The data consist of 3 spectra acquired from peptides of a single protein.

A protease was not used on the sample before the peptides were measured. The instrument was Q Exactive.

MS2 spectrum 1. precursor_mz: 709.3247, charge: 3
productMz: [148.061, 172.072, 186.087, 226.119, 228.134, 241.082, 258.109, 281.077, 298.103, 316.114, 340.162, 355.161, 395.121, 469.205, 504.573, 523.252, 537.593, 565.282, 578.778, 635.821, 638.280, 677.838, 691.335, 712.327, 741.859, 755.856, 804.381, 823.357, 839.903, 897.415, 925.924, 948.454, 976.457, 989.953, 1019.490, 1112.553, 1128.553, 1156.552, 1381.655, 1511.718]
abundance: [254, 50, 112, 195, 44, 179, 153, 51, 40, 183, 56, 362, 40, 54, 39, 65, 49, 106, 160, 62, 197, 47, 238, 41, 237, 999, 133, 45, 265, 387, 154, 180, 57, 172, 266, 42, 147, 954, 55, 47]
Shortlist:
#1 VQANRYSEAHPQEPADGQE: very strong
Ions assigned:
148.061 → y1
186.087 → internal AN
226.119 → internal PQ
228.134 → b2
258.109 → y2-H2O
316.114 → y3-NH3
355.161 → internal PQE
469.205 → internal PADGQ
523.252 → internal PQEPA
578.778 → b10++
638.280 → internal PQEPAD
691.335 → b12++
755.856 → b13++
804.381 → b14++
839.903 → b15++
897.415 → b16++
925.924 → b17++
948.454 → b8
989.953 → b18++
1019.490 → b9
1128.553 → a10
1156.552 → b10
1381.655 → b12

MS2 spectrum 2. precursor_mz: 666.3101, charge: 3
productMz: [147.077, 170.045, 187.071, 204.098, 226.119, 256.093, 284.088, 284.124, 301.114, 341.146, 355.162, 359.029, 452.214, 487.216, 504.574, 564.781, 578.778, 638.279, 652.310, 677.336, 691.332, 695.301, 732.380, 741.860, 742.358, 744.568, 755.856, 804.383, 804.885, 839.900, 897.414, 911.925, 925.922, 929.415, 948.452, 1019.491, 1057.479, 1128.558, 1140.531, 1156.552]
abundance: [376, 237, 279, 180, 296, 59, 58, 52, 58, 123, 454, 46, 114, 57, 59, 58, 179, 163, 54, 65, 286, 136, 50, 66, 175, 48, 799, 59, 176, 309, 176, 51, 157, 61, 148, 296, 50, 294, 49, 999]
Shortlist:
#1 VQANRYSEAHPQEPADGQ: very strong
Ions assigned:
147.077 → y1
187.071 → y2-NH3
204.098 → y2
226.119 → internal PQ
284.124 → internal PAD
301.114 → y3-H2O
341.146 → internal PADG
355.162 → internal PQE
452.214 → internal PQEP
487.216 → y5
578.778 → b10++
638.279 → internal PQEPAD
691.332 → b12++
732.380 → b6
755.856 → b13++
804.383 → b14++
839.900 → b15++
897.414 → b16++
925.922 → b17++
948.452 → b8
1019.491 → b9
1128.558 → a10
1156.552 → b10

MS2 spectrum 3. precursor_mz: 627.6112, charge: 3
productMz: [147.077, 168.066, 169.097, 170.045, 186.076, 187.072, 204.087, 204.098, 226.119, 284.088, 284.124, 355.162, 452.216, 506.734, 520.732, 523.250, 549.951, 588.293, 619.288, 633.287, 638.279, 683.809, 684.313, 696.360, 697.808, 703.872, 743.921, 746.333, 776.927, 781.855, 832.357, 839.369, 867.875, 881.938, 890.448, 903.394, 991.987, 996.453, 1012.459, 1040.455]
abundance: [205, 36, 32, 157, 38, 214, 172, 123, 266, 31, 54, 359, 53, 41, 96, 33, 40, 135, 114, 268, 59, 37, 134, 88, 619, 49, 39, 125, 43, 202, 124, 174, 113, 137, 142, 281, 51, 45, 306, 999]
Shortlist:
#1 [-17.0265]-QANRYSEAHPQEPADGQ: very strong
Ions assigned:
147.077 → y1
169.097 → internal PA
187.072 → y2-NH3
204.098 → y2
226.119 → internal PQ
284.124 → internal PAD
355.162 → internal PQE
452.216 → internal PQEP
520.732 → b9++
523.250 → internal PQEPA
633.287 → b11++
638.279 → internal PQEPAD
697.808 → b12++
746.333 → b13++
781.855 → b14++
832.357 → b7
839.369 → b15++
867.875 → b16++
903.394 → b8
1012.459 → a9
1040.455 → b9

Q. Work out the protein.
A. Sulfhydryl oxidase 1 (Qsox1, Q8BND5, Mus musculus).

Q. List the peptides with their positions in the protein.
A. VQANRYSEAHPQEPADGQ (419-436), VQANRYSEAHPQEPADGQE (419-437), QANRYSEAHPQEPADGQ (420-436).

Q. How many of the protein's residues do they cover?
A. 19 of 748 residues (3%).